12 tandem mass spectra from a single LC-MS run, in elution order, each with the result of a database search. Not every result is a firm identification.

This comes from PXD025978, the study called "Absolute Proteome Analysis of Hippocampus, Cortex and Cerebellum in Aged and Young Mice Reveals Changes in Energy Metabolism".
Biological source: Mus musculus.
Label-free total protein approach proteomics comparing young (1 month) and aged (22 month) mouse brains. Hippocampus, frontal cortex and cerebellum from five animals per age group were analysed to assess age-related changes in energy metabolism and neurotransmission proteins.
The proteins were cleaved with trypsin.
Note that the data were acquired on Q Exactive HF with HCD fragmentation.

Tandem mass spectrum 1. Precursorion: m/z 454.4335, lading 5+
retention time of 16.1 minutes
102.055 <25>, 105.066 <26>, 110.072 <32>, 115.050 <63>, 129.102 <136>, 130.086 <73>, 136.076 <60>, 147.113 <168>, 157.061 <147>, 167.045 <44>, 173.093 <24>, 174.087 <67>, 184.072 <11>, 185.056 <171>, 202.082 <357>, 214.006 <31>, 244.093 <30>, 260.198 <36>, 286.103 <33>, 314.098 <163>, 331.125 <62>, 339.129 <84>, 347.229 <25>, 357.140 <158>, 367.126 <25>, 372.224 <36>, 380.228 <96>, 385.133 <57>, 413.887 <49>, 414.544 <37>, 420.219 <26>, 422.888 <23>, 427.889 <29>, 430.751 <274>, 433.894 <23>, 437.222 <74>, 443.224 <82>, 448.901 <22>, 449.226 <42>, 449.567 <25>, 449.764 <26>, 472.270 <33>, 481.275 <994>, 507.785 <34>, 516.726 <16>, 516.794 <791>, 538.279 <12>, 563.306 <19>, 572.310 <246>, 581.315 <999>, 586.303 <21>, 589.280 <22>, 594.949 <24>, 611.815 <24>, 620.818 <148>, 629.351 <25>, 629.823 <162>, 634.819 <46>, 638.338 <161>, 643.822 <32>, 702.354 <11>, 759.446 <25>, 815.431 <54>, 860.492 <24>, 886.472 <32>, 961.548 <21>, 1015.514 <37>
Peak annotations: nothing assigned
Candidate: unidentified
Measured neutral mass: 2267.131 Da

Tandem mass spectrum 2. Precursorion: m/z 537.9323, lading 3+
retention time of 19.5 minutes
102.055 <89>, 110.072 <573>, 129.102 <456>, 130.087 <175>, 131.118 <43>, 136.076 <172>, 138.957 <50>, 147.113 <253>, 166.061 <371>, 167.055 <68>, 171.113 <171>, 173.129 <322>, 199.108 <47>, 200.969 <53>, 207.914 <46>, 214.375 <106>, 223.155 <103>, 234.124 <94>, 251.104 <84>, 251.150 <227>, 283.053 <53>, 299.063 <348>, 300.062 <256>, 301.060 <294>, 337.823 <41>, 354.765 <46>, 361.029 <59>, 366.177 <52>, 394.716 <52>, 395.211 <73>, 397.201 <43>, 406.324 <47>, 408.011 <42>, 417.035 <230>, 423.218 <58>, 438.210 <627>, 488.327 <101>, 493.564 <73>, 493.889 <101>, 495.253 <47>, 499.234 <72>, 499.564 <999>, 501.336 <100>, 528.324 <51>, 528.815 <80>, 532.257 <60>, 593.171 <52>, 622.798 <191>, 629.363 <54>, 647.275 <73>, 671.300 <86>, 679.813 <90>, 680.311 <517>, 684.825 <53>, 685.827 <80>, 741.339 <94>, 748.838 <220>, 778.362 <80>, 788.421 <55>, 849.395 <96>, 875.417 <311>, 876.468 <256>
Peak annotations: nothing assigned
Candidate: unassigned
Measured neutral mass: 1610.775 Da

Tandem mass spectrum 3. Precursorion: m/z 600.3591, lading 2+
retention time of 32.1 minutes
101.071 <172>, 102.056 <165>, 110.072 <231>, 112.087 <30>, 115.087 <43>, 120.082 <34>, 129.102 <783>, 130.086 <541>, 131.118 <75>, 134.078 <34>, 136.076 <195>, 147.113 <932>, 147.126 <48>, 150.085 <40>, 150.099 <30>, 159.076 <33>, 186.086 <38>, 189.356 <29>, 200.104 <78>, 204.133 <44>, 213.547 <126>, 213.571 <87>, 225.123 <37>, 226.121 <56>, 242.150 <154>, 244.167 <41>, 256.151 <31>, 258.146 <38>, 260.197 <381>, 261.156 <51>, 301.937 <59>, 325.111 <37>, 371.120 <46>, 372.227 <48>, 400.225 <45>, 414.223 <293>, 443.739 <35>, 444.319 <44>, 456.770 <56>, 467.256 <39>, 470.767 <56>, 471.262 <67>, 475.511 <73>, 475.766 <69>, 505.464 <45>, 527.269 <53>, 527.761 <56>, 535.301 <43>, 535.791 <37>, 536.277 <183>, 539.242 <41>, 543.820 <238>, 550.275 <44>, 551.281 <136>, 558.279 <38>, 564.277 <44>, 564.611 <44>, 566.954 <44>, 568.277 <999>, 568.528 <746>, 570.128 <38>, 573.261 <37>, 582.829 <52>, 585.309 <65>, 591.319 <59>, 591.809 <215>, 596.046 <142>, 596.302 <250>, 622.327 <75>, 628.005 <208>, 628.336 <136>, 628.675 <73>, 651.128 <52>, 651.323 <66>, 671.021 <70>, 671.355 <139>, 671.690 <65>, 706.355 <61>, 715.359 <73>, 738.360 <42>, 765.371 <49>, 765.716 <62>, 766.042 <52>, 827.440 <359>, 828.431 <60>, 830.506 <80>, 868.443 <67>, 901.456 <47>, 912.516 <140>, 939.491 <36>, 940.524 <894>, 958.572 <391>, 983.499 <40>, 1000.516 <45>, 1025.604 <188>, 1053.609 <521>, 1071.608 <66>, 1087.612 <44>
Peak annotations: y1 147.113, y2 260.197, y4 444.319, y7 830.506, y8 958.572, y9²⁺ 543.820, b2 242.150, b4 471.262, b7 827.440, b7²⁺ 414.223, b8 940.524, b8²⁺ 470.767, b9 1053.609, y1-H2O 129.102, y1-NH3 130.086, y9-NH3²⁺ 535.301, b2-NH3 225.123, imm Q 101.071, imm E 102.056, imm R-NH3 112.087
Candidate: IQQTREALLK
ID confidence: 95%
Molecular formula: C52H94N16O16
Backbone bonds with an ion: 8 of 9
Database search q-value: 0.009
Measured neutral mass: 1198.704 Da
Order not fixed by the main ion series: R5-E6

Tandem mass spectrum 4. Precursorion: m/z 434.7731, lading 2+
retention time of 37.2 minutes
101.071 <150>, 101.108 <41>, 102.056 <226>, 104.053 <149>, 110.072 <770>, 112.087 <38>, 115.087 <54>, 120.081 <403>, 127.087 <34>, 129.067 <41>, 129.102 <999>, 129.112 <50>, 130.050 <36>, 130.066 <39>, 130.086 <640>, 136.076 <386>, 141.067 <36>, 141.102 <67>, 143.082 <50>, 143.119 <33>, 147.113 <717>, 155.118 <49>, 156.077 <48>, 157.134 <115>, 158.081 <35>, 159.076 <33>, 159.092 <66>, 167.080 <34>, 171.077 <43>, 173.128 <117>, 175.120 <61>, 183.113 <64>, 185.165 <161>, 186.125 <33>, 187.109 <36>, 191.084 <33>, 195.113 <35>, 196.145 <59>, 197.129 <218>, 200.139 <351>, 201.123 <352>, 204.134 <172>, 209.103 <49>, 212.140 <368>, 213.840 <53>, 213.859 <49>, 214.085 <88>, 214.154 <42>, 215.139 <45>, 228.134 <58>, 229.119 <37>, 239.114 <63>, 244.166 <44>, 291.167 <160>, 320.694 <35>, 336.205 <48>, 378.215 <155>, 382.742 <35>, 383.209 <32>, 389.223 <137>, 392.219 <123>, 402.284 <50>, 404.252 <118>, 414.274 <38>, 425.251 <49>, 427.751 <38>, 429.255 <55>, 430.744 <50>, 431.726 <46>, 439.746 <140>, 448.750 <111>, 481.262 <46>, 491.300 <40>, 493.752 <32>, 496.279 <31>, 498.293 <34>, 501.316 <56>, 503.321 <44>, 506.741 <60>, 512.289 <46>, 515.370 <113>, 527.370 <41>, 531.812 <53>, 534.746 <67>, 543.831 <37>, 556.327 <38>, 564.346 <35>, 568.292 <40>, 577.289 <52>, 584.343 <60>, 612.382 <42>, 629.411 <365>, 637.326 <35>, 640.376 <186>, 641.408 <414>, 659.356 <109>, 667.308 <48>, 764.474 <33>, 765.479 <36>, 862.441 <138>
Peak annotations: nothing assigned
Candidate: none found
Measured neutral mass: 867.532 Da

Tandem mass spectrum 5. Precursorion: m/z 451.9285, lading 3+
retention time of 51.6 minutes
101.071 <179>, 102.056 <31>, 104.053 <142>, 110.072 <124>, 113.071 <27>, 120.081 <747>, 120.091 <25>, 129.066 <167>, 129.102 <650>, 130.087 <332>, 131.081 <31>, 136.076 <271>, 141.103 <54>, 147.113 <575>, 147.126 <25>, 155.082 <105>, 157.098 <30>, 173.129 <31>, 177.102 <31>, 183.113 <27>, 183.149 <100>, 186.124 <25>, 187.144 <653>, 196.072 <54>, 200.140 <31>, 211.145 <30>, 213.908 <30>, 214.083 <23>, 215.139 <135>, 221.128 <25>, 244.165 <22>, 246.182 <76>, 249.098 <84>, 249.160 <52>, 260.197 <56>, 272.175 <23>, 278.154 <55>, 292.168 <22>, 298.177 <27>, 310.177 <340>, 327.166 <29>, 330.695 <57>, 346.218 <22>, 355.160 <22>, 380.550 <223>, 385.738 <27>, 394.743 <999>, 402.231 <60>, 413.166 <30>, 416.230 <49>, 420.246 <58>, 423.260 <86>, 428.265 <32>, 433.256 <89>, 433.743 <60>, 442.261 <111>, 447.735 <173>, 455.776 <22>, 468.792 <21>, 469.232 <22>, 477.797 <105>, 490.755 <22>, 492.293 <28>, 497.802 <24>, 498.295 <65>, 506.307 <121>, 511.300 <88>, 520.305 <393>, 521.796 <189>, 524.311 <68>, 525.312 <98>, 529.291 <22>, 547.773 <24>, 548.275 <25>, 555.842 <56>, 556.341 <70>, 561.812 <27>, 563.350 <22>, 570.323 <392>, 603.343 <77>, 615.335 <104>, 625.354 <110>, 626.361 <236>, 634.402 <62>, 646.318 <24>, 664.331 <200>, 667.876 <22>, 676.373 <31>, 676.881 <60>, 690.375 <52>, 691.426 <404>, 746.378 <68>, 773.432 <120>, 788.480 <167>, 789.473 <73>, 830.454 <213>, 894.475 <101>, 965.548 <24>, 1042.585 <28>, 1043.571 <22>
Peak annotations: nothing assigned
Candidate: unassigned
Measured neutral mass: 1352.764 Da

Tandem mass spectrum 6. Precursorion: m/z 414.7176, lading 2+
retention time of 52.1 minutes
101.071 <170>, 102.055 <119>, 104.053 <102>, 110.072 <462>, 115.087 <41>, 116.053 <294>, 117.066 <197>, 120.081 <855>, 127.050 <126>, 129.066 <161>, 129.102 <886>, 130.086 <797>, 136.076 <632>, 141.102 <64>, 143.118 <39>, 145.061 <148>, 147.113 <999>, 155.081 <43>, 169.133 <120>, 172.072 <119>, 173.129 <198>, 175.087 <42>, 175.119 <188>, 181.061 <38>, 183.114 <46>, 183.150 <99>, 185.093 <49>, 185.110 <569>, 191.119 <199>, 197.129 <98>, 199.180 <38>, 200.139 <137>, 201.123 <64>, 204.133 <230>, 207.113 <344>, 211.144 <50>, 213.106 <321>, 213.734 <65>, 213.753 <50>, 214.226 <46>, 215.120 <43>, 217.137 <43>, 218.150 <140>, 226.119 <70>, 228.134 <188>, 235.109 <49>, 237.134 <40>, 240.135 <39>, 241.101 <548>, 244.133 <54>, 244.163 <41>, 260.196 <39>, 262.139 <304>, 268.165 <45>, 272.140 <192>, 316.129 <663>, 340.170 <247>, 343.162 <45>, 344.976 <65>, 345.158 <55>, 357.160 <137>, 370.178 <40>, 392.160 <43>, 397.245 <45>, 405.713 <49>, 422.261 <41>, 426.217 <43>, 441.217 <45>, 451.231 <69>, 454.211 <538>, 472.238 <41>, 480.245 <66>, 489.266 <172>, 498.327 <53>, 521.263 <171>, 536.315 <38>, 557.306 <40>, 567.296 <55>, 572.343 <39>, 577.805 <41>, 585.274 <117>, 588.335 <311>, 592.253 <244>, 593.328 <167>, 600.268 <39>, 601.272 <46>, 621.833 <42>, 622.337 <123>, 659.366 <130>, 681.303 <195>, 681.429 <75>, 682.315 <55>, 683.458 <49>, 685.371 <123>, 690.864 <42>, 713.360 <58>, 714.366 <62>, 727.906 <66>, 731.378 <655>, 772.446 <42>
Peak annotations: nothing assigned
Candidate: no reliable match
Measured neutral mass: 827.421 Da

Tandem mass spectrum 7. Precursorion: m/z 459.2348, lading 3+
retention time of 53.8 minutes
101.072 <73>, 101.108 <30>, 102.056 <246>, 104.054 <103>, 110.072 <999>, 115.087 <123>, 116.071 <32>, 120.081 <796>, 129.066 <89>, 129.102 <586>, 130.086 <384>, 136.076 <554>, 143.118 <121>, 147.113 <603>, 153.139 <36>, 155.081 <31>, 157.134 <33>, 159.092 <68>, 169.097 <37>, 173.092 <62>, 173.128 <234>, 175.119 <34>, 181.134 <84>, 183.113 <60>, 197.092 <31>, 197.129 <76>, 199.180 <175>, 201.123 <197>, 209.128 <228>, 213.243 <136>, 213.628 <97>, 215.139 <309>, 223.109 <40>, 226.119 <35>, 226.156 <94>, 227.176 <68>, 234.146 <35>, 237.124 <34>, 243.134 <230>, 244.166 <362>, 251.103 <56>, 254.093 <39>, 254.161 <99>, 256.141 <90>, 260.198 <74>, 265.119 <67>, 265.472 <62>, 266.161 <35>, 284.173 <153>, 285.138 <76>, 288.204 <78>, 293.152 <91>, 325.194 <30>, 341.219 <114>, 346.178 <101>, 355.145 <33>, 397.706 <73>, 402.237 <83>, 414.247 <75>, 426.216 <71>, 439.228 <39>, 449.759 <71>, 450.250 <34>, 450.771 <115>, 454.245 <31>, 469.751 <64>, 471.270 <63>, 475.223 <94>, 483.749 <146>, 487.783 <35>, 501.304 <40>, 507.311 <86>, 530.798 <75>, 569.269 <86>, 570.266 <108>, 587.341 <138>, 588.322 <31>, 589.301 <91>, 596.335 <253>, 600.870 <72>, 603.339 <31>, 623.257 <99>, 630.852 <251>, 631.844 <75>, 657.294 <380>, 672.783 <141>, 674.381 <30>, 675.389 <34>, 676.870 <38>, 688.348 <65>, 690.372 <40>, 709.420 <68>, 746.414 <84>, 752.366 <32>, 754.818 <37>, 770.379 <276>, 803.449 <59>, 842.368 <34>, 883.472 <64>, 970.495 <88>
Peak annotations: y1 147.113, y2 284.173, y5 570.266, y6 657.294, y7 770.379, y8 883.472, y9 970.495, b2 243.134, y1-H2O 129.102, y1-NH3 130.086, y2-H2O 266.161, y7-H2O 752.366, b4-H2O 475.223, a2 215.139, prec²⁺ 688.348, imm K 101.108, imm E 102.056, imm H 110.072, imm Y 136.076
Candidate: LEYSILSGNDHK
ID confidence: 98%
Molecular formula: C60H94N16O21
Backbone bonds with an ion: 8 of 11
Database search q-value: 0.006
Measured neutral mass: 1374.683 Da
Order not fixed by the main ion series: L1-E2, G8-D10

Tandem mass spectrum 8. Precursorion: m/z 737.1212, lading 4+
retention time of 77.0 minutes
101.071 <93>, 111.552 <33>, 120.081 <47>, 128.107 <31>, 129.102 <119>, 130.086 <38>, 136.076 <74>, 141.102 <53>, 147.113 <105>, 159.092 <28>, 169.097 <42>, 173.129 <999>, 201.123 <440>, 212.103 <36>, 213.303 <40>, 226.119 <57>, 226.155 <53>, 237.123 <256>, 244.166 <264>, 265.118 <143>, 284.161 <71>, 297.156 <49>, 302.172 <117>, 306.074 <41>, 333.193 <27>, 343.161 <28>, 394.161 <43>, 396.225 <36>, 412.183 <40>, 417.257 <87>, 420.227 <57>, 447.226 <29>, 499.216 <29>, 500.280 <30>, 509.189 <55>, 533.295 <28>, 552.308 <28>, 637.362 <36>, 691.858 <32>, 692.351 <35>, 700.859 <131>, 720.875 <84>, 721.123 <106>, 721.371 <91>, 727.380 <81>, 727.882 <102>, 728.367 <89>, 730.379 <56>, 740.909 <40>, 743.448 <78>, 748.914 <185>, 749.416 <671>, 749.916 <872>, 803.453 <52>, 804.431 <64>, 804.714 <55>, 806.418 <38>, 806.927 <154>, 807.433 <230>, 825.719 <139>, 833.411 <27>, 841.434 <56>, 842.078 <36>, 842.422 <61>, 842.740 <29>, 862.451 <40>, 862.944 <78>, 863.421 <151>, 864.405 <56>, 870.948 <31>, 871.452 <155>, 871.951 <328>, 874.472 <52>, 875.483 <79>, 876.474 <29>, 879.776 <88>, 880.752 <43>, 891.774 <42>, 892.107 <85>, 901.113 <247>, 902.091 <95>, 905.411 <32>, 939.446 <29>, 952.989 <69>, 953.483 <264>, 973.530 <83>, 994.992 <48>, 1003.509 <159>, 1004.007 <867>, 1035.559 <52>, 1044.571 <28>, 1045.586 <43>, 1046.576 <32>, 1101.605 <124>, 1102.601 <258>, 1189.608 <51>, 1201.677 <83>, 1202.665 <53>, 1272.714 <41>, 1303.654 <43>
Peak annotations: nothing assigned
Candidate: no reliable match
Measured neutral mass: 2944.456 Da

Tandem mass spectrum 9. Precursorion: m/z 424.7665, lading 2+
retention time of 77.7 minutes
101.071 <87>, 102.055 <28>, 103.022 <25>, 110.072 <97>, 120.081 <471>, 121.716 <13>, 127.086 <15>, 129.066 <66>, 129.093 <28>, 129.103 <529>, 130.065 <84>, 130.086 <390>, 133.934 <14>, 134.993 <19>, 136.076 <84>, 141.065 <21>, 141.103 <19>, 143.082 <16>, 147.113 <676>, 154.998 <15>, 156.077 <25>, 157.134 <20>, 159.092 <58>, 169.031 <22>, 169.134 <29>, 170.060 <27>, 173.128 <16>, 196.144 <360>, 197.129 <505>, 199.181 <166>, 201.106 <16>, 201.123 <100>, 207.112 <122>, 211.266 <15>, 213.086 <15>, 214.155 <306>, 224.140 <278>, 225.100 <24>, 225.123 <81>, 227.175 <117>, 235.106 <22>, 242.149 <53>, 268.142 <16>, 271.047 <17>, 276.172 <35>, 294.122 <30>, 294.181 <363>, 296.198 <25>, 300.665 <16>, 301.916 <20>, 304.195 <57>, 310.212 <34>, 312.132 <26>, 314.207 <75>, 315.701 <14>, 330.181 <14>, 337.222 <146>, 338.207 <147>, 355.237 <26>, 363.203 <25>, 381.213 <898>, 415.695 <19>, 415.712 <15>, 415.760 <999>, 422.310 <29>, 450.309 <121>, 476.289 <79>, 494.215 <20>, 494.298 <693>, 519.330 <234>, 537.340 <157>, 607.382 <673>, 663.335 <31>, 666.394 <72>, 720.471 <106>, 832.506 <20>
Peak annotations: nothing assigned
Candidate: no reliable match
Measured neutral mass: 847.518 Da

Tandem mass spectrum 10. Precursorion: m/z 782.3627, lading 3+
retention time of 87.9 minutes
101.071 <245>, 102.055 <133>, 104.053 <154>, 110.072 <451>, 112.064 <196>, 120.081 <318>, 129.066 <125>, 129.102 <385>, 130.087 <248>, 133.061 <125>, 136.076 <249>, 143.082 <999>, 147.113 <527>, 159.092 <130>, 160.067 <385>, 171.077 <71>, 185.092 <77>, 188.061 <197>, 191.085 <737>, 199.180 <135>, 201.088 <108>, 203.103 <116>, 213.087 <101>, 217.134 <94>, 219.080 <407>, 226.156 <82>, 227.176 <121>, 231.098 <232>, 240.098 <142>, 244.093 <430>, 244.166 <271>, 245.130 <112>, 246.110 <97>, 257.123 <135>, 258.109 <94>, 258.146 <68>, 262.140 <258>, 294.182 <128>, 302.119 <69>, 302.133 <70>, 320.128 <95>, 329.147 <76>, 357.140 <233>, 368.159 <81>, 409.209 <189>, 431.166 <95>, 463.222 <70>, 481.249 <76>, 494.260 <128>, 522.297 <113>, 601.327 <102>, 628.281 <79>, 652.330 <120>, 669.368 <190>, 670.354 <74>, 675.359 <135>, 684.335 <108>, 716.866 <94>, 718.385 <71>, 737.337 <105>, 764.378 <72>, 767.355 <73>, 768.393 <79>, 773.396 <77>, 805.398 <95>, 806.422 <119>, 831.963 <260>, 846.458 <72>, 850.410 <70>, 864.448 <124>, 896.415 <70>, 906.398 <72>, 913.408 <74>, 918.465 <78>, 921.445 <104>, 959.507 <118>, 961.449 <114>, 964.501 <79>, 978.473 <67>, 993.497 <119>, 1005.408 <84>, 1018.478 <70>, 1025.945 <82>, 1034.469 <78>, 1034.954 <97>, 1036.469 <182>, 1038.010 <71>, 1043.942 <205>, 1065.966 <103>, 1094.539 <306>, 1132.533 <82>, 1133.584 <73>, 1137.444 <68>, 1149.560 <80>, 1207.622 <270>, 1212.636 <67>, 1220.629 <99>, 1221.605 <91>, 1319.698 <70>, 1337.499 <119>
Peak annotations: nothing assigned
Candidate: unassigned
Measured neutral mass: 2344.066 Da

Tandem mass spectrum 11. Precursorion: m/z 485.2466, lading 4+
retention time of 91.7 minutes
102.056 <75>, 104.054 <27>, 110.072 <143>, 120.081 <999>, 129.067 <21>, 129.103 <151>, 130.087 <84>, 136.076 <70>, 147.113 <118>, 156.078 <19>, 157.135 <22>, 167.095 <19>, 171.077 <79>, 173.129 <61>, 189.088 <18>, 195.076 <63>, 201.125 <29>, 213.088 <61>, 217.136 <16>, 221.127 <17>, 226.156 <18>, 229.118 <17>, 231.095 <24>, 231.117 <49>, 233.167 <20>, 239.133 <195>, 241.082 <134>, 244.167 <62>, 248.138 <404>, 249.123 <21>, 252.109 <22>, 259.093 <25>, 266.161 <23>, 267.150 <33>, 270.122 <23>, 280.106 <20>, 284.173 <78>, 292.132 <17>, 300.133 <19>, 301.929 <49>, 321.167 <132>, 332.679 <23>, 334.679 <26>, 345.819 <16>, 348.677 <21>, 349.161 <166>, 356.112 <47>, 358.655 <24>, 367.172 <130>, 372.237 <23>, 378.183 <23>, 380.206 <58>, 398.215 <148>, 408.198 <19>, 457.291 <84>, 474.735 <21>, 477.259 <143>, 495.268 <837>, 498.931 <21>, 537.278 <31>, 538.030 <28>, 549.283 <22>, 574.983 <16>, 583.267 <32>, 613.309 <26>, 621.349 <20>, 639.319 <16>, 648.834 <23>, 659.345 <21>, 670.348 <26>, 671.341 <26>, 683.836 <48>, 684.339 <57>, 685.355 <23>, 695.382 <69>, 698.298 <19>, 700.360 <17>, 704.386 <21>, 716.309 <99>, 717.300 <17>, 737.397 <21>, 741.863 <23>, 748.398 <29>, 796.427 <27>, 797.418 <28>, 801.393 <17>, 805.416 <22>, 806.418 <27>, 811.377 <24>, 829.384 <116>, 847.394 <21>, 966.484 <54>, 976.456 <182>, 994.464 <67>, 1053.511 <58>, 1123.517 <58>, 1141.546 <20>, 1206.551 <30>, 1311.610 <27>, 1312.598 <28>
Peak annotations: nothing assigned
Candidate: no peptide assigned
Measured neutral mass: 1936.957 Da

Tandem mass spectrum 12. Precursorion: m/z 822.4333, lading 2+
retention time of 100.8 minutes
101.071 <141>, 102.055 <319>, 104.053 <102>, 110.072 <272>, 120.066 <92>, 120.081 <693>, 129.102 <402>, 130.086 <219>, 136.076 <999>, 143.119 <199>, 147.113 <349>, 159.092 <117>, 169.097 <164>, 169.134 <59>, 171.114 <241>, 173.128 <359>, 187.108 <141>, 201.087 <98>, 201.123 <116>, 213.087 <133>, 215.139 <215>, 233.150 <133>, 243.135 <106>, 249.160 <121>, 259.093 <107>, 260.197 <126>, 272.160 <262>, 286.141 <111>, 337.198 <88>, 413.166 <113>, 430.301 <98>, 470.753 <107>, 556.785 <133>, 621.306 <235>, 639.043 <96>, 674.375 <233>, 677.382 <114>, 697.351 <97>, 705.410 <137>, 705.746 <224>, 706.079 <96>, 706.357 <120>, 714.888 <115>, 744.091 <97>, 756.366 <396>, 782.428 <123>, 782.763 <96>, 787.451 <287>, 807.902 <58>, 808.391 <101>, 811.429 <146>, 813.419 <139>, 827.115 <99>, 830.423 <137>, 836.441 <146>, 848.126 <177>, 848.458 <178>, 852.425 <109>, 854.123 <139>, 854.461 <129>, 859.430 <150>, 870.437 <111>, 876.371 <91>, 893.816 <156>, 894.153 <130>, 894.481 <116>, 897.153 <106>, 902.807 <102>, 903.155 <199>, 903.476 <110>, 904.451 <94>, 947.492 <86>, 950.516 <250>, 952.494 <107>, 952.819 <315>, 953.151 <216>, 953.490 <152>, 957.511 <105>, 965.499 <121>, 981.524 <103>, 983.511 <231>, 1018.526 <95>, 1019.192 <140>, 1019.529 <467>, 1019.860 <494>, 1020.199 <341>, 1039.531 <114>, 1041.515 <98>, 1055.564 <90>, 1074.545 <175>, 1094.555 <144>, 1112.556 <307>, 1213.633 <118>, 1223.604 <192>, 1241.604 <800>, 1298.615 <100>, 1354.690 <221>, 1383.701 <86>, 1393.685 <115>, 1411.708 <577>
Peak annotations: y1 120.066, y2 233.150, b2 201.087, b8 870.437, b9 983.511, b10 1112.556, b10²⁺ 556.785, b11 1241.604, b11²⁺ 621.306, b12 1354.690, b13 1411.708, b13²⁺ 706.357, y2-H2O 215.139, y3-H2O 272.160, b4-H2O 413.166, b8-H2O 852.425, b9-H2O 965.499, b10-H2O 1094.555, b11-H2O 1223.604, b13-H2O 1393.685, b13-H2O²⁺ 697.351, a1 102.055, prec-H2O²⁺ 813.419
Candidate: EAETPRSVLEEIGLT
ID confidence: 95%
Molecular formula: C70H118N18O27
Backbone bonds with an ion: 8 of 14
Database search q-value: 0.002
Measured neutral mass: 1642.852 Da
Order not fixed by the main ion series: E1-A2, E3-V8